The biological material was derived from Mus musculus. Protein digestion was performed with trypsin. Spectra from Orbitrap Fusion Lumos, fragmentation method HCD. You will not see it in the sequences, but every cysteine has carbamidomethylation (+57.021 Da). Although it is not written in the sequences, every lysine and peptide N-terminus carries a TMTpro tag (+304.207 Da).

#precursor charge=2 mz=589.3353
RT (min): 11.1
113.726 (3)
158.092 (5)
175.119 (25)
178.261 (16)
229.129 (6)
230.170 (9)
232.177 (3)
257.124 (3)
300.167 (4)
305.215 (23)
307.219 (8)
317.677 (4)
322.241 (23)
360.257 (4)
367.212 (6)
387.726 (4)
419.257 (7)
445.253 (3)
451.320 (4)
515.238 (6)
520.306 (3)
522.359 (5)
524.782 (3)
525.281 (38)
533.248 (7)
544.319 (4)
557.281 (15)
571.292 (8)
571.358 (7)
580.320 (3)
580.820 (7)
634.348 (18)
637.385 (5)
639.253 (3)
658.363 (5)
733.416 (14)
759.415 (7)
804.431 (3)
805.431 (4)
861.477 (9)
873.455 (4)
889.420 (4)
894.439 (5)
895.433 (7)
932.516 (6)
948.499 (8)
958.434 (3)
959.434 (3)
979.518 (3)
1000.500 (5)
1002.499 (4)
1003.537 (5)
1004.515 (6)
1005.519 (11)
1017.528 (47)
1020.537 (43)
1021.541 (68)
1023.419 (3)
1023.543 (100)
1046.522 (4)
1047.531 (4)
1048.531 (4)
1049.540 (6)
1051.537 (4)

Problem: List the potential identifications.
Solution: NTNVQAAR [almost certain]

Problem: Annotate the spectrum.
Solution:
175.119	y1
305.215	intact tag
634.348	b3
733.416	b4
861.477	b5
759.415	y7
419.257	b1
580.820	precursor-NH3 2+
932.516	b6
229.129	y2-NH3
1003.537	b7
158.092	y1-NH3
658.363	y6
300.167	y3-NH3
544.319	y5
445.253	y4
520.306	b2

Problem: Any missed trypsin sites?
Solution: The peptide contains none.